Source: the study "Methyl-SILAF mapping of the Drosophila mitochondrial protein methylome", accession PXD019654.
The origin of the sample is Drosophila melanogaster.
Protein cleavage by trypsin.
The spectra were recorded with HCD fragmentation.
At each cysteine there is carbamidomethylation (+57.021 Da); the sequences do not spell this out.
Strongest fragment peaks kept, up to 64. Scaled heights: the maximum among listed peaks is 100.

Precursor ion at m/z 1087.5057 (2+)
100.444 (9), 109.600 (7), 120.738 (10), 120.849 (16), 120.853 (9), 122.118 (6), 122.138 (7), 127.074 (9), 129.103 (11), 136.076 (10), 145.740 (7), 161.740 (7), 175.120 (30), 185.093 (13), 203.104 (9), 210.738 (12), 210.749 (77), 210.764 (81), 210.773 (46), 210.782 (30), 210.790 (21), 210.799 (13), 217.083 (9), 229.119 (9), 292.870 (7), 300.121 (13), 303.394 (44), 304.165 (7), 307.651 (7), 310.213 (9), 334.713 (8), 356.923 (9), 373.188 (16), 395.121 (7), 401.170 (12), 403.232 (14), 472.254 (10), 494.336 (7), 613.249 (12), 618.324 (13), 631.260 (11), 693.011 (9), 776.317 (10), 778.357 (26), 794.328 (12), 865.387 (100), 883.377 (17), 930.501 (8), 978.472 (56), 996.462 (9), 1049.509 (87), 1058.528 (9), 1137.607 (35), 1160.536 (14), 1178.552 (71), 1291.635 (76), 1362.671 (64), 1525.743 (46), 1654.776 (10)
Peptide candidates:
#1 TTDTTEYALEALSCSQVER | 0.99
Modifications: only the fixed ones | Calculated monoisotopic mass: 2172.9845 Da | Precursor error: +5.7 ppm | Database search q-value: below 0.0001 | Protein match: NADPH:adrenodoxin oxidoreductase, mitochondrial (dare, Q9V3T9) | Position in protein: 196-214 | Precursor neutral mass: 2172.997 Da | Stretches of unproven order: D3-T5, S15-Q16
Peak labels: y7 (865.387), y9 (1049.509), y11 (1291.635), y10 (1178.552), y12 (1362.671), y8 (978.472), y13 (1525.743), y1 (175.120), y6 (778.357), b8 (883.377), y3 (403.232), y10-H2O (1160.536), y5 (618.324), b3-H2O (300.121), b2-H2O (185.093), b4-H2O (401.170), b7-H2O (794.328), b6-H2O (631.260), immonium Y (136.076), y14 (1654.776), b9 (996.462), internal TD (217.083), b2 (203.104), internal VE (229.119), y2 (304.165)